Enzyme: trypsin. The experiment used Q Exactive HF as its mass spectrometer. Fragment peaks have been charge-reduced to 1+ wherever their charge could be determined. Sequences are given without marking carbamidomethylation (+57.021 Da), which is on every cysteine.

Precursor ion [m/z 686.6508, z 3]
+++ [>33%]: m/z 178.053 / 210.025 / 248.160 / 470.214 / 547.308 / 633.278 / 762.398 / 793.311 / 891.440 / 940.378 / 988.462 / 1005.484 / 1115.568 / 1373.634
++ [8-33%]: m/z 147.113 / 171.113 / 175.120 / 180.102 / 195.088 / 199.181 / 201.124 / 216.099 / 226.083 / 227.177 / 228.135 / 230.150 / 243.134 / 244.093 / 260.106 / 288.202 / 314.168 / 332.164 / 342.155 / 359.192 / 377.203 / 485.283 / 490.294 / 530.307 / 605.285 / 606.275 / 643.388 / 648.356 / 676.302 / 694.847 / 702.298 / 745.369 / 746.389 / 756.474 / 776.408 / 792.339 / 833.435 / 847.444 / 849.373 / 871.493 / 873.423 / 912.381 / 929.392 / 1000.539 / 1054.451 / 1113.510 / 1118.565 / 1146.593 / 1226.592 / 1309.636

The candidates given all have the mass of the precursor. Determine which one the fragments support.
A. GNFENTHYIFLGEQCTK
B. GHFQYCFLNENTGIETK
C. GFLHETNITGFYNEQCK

Best fit: B
Matches among the b and y ions: 2 for A, 15 for B and 2 for C.

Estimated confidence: 0.99
Identified fragments:
- 147.113: y1
- 171.113: GI internal
- 180.102: y3-18^2
- 195.088: b2
- 216.099: NT internal
- 226.083: NE-18 internal
- 228.135: LN internal
- 230.150: y2-18
- 243.134: IE internal
- 244.093: NE internal
- 248.160: y2
- 342.155: b3
- 359.192: y3-18
- 377.203: y3
- 470.214: b4
- 547.308: y5
- 605.285: a5
- 633.278: b5
- 648.356: y6
- 745.369: y7-17
- 762.398: y7
- 793.311: b6
- 873.423: y8-18
- 891.440: y8
- 912.381: a7
- 940.378: b7
- 988.462: y9-17
- 1005.484: y9
- 1118.565: y10